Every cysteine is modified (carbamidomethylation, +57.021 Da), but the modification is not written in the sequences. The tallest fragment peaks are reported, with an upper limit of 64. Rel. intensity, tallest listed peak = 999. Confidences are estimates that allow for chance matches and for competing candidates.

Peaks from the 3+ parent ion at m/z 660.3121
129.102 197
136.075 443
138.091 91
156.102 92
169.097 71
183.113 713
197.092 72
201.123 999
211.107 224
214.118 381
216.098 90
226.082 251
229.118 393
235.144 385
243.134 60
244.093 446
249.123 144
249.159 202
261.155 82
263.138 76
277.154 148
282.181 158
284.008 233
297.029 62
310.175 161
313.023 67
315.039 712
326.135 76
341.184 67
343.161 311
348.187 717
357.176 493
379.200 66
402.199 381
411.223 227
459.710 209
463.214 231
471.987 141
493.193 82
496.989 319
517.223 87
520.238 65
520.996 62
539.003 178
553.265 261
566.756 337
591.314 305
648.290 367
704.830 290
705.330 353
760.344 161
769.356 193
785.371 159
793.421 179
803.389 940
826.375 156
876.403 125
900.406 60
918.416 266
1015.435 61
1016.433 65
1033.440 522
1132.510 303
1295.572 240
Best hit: EVVNELYVDDPDKDSGGK
Posterior probability: 99%
Precursor mass error: -1.1 ppm; Intensity explained: 76%; Species: Homo sapiens; Observed mass: 1977.914 Da
Fragment assignments: 129.102 y1-H2O, 136.075 immonium Y, 201.123 a2, 211.107 b2-H2O, 214.118 internal VN, 216.098 internal NE-CO, 226.082 internal NE-H2O, 229.118 b2, 235.144 internal YV-CO, 243.134 internal EL, 244.093 internal NE, 249.159 internal LY-CO, 261.155 y3, 263.138 internal YV, 277.154 internal LY, 310.175 b3-H2O, 341.184 internal PDK, 343.161 internal VNE, 348.187 y4, 357.176 internal NEL, 402.199 y8²⁺, 459.710 y9²⁺, 463.214 y5, 493.193 internal YVDD, 517.223 y10²⁺, 520.238 internal NELY, 553.265 b5-H2O, 566.756 y11²⁺, 591.314 y6, 648.290 y12²⁺, 704.830 y13²⁺, 705.330 y13²⁺ M+1, 760.344 y14-H2O²⁺, 769.356 y14²⁺, 785.371 y8-H2O, 803.389 y8, 826.375 y15²⁺, 900.406 y9-H2O, 918.416 y9, 1015.435 y10-H2O, 1016.433 y10-H2O M+1, 1033.440 y10, 1132.510 y11, 1295.572 y12

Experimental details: Sample source (organism): Homo sapiens. Method used for fragmentation: HCD.